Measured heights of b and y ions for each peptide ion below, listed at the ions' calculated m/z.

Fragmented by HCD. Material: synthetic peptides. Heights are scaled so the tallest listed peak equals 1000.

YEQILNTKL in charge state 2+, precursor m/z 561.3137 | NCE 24
132.102 | 40 "y1" / 260.197 | 110 "y2" / 293.113 | 690 "b2" / 361.245 | 110 "y3" / 415.261 | 180 "y7^2" / 421.172 | 470 "b3" / 475.287 | 330 "y4" / 479.782 | 30 "y8^2" /
495.766 | 100 "b8^2" / 534.256 | 230 "b4" / 588.372 | 530 "y5" / 647.340 | 150 "b5" / 701.456 | 460 "y6" / 761.383 | 50 "b6" / 829.514 | 1000 "y7" / 862.430 | 70 "b7" /
958.557 | 190 "y8" / 990.525 | 60 "b8"

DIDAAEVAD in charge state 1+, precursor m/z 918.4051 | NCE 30
134.045 | 40 "y1" / 205.082 | 110 "y2" / 229.118 | 420 "b2" / 344.145 | 840 "b3" / 415.182 | 910 "b4" / 486.219 | 1000 "b5" / 615.262 | 660 "b6" / 714.330 | 170 "b7"

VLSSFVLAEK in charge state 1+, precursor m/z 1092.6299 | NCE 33
147.113 | 110 "y1" / 213.160 | 210 "b2" / 276.155 | 130 "y2" / 300.192 | 150 "b3" / 347.193 | 410 "y3" / 387.224 | 90 "b4" / 460.277 | 960 "y4" / 534.292 | 1000 "b5" /
559.345 | 420 "y5" / 633.361 | 570 "b6" / 706.413 | 180 "y6" / 746.445 | 180 "b7" / 793.445 | 140 "y7" / 817.482 | 130 "b8" / 880.477 | 240 "y8" / 946.524 | 60 "b9" /
993.562 | 70 "y9"

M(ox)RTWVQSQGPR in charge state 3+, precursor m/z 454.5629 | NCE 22
175.119 | 20 "y1" / 229.130 | 20 "y4^2" / 272.172 | 50 "y2" / 272.646 | 90 "y5^2" / 296.139 | 170 "b4^2" / 304.144 | 20 "b2" / 329.193 | 350 "y3" / 336.675 | 110 "y6^2" /
345.673 | 190 "b5^2" / 386.209 | 30 "y7^2" / 405.191 | 30 "b3" / 409.703 | 200 "b6^2" / 453.219 | 100 "b7^2" / 457.252 | 270 "y4" / 479.249 | 20 "y8^2" / 544.284 | 1000 "y5" /
591.271 | 700 "b4" / 672.342 | 630 "y6" / 690.339 | 530 "b5" / 771.411 | 20 "y7" / 818.398 | 90 "b6" / 905.430 | 20 "b7"

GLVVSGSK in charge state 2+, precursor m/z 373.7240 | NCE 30
147.113 | 260 "y1" / 171.113 | 440 "b2" / 234.145 | 150 "y2" / 270.181 | 120 "b3" / 288.671 | 20 "y6^2" / 291.166 | 230 "y3" / 378.198 | 990 "y4" / 477.267 | 880 "y5" /
576.335 | 1000 "y6"

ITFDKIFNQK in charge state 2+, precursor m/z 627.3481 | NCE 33
147.113 | 210 "y1" / 215.139 | 470 "b2" / 275.171 | 120 "y2" / 389.214 | 330 "y3" / 446.748 | 120 "y7^2" / 477.234 | 100 "b4" / 520.282 | 600 "y8^2" / 536.283 | 700 "y4" /
570.806 | 1000 "y9^2" / 605.329 | 210 "b5" / 649.367 | 500 "y5" / 718.413 | 160 "b6" / 777.462 | 390 "y6" / 865.482 | 80 "b7" / 892.489 | 520 "y7" / 979.525 | 50 "b8" /
1039.557 | 610 "y8" / 1107.583 | 20 "b9" / 1140.605 | 250 "y9"

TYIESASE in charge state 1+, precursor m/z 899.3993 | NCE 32
148.060 | 40 "y1" / 235.092 | 260 "y2" / 265.118 | 1000 "b2" / 306.130 | 50 "y3" / 378.202 | 320 "b3" / 393.162 | 50 "y4" / 507.245 | 90 "b4" / 522.204 | 40 "y5" /
594.277 | 40 "b5" / 635.288 | 30 "y6"

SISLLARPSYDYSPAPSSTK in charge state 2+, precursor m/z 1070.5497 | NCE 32
147.113 | 80 "y1" / 201.123 | 80 "b2" / 248.160 | 140 "y2" / 288.155 | 80 "b3" / 335.193 | 180 "y3" / 422.225 | 60 "y4" / 519.277 | 1000 "y5" / 687.367 | 350 "y7" /
741.462 | 220 "b7" / 774.399 | 130 "y8" / 937.463 | 160 "y9" / 970.492 | 60 "y18^2" / 1088.610 | 40 "b10" / 1203.637 | 400 "b11" / 1366.700 | 100 "b12" / 1399.638 | 120 "y13" /
1453.732 | 310 "b13" / 1621.822 | 450 "b15" / 1739.860 | 50 "y16" / 1805.907 | 40 "b17"